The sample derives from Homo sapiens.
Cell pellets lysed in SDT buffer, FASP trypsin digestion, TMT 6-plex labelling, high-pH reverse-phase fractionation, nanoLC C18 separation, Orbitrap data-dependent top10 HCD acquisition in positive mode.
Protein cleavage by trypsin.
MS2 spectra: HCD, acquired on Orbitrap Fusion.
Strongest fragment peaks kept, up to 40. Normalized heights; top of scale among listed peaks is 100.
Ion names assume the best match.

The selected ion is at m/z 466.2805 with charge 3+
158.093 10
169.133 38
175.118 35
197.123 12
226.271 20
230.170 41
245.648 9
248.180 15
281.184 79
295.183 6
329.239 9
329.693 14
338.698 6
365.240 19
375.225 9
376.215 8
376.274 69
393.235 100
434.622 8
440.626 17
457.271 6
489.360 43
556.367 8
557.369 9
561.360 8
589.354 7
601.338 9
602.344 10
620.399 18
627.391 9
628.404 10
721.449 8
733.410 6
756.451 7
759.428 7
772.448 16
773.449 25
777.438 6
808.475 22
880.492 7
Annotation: b3(2+) 197.12; cleaved tag 230.17; b4(2+) 245.65; b5(2+) 295.18; b6-H2O(2+) 329.69; b6(2+) 338.70; a3 365.24; b3-H2O 375.23; y1 376.27; b3 393.24; y2 489.36; a5 561.36; b5 589.35; y3 620.40; y4 721.45; b7-H2O 759.43; b7 777.44; y5 808.48
Candidate peptides:
#1 RVHPVSTMIK[+229.1629], 99%
Theoretical neutral mass: 1395.8223 Da | Explained intensity: 53% | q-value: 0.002 | From protein: L-lactate dehydrogenase A chain (LDHA, P00338) | Precursor neutral mass: 1395.820 Da | Residues the ladder does not order: R1-H3